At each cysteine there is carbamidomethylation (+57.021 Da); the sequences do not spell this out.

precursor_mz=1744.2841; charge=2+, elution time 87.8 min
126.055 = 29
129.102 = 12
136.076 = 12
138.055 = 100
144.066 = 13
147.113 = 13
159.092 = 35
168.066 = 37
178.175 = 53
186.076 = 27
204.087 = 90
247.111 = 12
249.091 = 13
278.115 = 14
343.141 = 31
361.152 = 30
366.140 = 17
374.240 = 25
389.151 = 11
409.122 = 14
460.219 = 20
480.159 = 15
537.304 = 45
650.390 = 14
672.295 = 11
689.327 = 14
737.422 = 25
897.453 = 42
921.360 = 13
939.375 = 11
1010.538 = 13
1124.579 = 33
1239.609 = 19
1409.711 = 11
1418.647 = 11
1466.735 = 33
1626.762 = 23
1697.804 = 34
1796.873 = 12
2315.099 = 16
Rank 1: SSWVM[+15.9949]TCAYAPSGNYVACGGLDNICSIYNLK (confidence 99%)
Intensity explained: 59%
Order not shown by the fragments: S1-W3, M5-A8, Y9-A10, P11-Y15, G20-L21, N29-L30
Matched peaks: y1-H2O+ at 129.102, Y immonium at 136.076, y1+ at 147.113, W immonium at 159.092, internal VM[+15.9949] at 247.111, internal M[+15.9949]T at 249.091, internal NY at 278.115, b3-H2O+ at 343.141, b3+ at 361.152, y3+ at 374.240, internal M[+15.9949]TC at 409.122, b4+ at 460.219, internal M[+15.9949]TCA at 480.159, y4+ at 537.304, y5+ at 650.390, y6+ at 737.422, y7+ at 897.453, b8-H2O+ at 921.360, b8+ at 939.375, y8+ at 1010.538, y9+ at 1124.579, y10+ at 1239.609, y12+ at 1409.711, y13+ at 1466.735, y14+ at 1626.762, y15+ at 1697.804, y16+ at 1796.873, y21+ at 2315.099

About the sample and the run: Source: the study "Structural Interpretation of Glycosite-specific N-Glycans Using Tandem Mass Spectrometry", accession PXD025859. The peptides result from digestion with trypsin. Spectra were recorded on Orbitrap Fusion Lumos using HCD fragmentation.